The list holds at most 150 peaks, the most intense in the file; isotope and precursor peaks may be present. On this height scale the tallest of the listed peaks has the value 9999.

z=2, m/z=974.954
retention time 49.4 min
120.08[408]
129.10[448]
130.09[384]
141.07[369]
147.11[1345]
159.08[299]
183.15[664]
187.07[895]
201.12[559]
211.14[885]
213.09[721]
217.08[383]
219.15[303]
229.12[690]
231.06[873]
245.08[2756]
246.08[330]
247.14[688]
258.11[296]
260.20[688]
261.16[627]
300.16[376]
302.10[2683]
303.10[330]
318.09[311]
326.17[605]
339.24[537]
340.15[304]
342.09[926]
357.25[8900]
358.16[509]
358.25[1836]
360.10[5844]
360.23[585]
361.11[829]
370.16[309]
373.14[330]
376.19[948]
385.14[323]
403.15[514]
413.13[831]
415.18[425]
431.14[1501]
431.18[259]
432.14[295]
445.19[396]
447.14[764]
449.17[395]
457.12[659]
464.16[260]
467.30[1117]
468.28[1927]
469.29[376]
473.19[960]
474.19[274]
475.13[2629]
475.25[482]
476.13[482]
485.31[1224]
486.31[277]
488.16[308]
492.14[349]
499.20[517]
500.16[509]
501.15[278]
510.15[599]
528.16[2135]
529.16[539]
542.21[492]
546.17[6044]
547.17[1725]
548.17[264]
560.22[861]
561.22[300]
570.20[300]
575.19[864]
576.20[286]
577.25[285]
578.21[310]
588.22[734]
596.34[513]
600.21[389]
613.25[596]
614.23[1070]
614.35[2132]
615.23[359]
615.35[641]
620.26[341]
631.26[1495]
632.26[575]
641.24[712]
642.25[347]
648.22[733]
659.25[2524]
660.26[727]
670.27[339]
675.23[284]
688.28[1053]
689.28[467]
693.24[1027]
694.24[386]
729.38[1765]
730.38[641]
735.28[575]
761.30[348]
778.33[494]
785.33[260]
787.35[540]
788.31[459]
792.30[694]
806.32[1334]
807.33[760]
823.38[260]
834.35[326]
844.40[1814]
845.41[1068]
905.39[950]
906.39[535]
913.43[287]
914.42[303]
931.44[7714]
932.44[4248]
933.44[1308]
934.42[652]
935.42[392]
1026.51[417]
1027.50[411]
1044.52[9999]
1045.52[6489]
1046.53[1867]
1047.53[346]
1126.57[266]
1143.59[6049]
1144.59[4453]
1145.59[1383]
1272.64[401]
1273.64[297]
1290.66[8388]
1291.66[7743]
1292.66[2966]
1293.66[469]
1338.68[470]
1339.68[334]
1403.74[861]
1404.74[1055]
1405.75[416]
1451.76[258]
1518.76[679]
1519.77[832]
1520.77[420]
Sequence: ADDEDIFVLSDDEQPLK, probability 99%
Intensity explained: 86% | Bond coverage: 15 of 16 | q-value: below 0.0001 | Neutral mass: 1947.893 Da
Peak assignments: y1 147.11, y2 260.20, y3 357.25, y4 485.31, y5 614.35, y6 729.38, y7 844.40, y8 931.44, y9 1044.52, y10 1143.59, y11 1290.66, y12 1403.74, y13 1518.76, b2 187.07, b3 302.10, b4 431.14, b5 546.17, b6 659.25, b7 806.32, b8 905.39, y1-H2O 129.10, y1-NH3 130.09, y3-H2O 339.24, y4-H2O 467.30, y4-NH3 468.28, y5-H2O 596.34, y8-H2O 913.43, y9-H2O 1026.51, y10-NH3 1126.57, y11-H2O 1272.64, b4-H2O 413.13, b5-H2O 528.16, b6-H2O 641.24, b7-H2O 788.31, a2 159.08, a4 403.15, a6 631.26, a7 778.33, internal PL-CO 183.15, internal LS 201.12, internal PL 211.14, internal DE-CO 217.08, internal FV-CO 219.15, internal DI 229.12, internal DD 231.06, internal DE 245.08, internal FV 247.14, internal EQ 258.11, internal IF 261.16, internal SDD 318.09, internal EDI-H2O 340.15, internal DDE-H2O 342.09, internal EDI 358.16, internal DDE 360.10, internal IFV 360.23, internal DEQ 373.14, internal DIF 376.19, internal LSDD 431.18, internal SDDE 447.14, internal DEDI 473.19, internal DDED 475.13, internal DIFV 475.25, internal DDEQ 488.16, immonium F 120.08, internal DE isotope 246.08, b3 isotope 303.10, y3 isotope 358.25, internal DDE isotope 361.11, b4 isotope 432.14, y4-NH3 isotope 469.29, internal DEDI isotope 474.19, internal DDED isotope 476.13, y4 isotope 486.31, b5-H2O isotope 529.16, b5 isotope 547.17, b5 2nd isotope 548.17, y5 isotope 615.35, a6 isotope 632.26, b6-H2O isotope 642.25, b6 isotope 660.26, y6 isotope 730.38, b7 isotope 807.33, y7 isotope 845.41, b8 isotope 906.39, y8 isotope 932.44, y8 2nd isotope 933.44, y9-H2O isotope 1027.50, y9 isotope 1045.52, y9 2nd isotope 1046.53, y9 3rd isotope 1047.53, y10 isotope 1144.59, y10 2nd isotope 1145.59, y11-H2O isotope 1273.64, y11 isotope 1291.66, y11 2nd isotope 1292.66, y11 3rd isotope 1293.66, y12 isotope 1404.74, y12 2nd isotope 1405.75, y13 isotope 1519.77, y13 2nd isotope 1520.77

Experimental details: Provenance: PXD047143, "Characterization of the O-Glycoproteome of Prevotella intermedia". Organism: Prevotella intermedia ATCC 25611 = DSM 20706. Sample conditions: strain: ATCC 25611. Digestion: trypsin. The data come from Orbitrap Fusion Lumos.